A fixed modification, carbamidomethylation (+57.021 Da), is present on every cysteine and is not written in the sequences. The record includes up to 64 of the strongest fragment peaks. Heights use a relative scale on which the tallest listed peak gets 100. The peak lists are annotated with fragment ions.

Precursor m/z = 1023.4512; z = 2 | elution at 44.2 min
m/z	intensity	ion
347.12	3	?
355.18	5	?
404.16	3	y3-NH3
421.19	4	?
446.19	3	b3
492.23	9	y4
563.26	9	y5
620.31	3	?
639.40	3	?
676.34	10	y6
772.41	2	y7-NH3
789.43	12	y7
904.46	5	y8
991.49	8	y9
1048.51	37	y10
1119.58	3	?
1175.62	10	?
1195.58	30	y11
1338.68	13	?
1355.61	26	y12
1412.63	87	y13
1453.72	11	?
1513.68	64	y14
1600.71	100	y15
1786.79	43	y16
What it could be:
- VCWSTGCFGSDILAAMDR: near certain
Precursor mass error: +3.6 ppm; Explained intensity: 89%

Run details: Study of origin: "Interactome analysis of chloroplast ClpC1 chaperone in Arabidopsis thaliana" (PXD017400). Origin (species): Arabidopsis thaliana. The sample: material: rosette leaf, StrepTactin affinity eluate. Digested with trypsin. Instrument = Q Exactive.